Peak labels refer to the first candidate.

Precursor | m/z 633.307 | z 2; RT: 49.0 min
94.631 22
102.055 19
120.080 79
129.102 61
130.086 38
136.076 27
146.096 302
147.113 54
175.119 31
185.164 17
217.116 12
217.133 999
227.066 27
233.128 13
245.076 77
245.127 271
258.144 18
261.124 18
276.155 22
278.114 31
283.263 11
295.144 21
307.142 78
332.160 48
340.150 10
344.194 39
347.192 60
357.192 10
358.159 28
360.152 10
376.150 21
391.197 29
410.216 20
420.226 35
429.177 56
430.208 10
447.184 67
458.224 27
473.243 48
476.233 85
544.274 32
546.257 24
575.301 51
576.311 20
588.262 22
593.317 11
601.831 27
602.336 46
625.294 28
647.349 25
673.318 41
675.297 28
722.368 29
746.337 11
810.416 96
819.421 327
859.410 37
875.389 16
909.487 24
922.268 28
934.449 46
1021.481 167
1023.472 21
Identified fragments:
147.113 → y1
276.155 → y2
347.192 → y3
476.233 → y4
575.301 → y5
722.368 → y6
819.421 → y7
410.216 → y7++
934.449 → y8
1021.481 → y9
245.127 → b2
332.160 → b3
447.184 → b4
129.102 → y1-H2O
130.086 → y1-NH3
258.144 → y2-H2O
458.224 → y4-H2O
429.177 → b4-H2O
217.133 → a2
344.194 → int. PFV
360.152 → int. DPF
544.274 → int. PFVEA
673.318 → int. PFVEAE
102.055 → imm(E)
120.080 → imm(F)
Possible sequences:
* [+26.0157]-AFSDPFVEAEK (confidence 85%)
Modifications: an acetaldehyde adduct on the N-terminus
Theoretical neutral mass: 1264.5976 Da
Backbone bonds with an ion: 9 of 10
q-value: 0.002
From protein: Heat shock 70 kDa protein 4 (Hspa4, Q61316)
Location: 74-84
Observed mass: 1264.599 Da

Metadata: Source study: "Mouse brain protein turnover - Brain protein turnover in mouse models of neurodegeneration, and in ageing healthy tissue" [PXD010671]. The sample comes from Mus musculus. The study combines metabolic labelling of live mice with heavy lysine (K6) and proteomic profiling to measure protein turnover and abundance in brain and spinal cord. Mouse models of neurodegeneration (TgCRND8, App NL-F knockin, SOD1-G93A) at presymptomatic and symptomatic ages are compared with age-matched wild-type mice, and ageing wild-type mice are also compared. Sample details: medium: heavy lysine (13C6-lysine) diet. Digest: trypsin. The spectra come from Q Exactive, and fragmentation was by HCD.